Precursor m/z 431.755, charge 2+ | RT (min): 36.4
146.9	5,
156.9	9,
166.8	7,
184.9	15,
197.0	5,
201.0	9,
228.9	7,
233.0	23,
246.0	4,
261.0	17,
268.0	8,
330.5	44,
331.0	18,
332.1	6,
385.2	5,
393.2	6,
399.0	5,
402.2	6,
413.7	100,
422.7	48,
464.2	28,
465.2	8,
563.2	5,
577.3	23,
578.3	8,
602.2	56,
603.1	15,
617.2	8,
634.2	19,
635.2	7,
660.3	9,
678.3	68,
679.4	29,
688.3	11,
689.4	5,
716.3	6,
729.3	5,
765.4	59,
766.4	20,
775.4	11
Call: PSTIAFVK
Confidence in the match: high, 99%
Also possible: n/a
Modifications: none
Intensity explained: 50%
Cleavages seen: 7 of 7
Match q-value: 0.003
Fragment annotation: a2 = 156.9, b2 = 184.9, y2 = 246.0, b3-H2O = 268.0, y3 = 393.2, b4 = 399.0, p-H2O²⁺ = 422.7, y4 = 464.2, y4 M+1 = 465.2, y5 = 577.3, y5 M+1 = 578.3, b6 = 617.2, y6-H2O = 660.3, y6 = 678.3, y6 M+1 = 679.4, a7 = 688.3, b7 = 716.3, y7 = 765.4, y7 M+1 = 766.4

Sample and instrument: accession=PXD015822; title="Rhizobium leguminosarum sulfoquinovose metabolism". Biological source: Rhizobium cf. leguminosarum. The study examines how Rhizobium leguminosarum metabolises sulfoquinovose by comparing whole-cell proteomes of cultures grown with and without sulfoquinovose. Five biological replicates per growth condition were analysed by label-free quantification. Conditions of this sample: material: whole cell lysate; treatment: sulfoquinovose. Protease: trypsin. Precursors were fragmented using CID; instrument: LTQ Orbitrap Elite. Expect fragment mass errors of up to 0.5 m/z.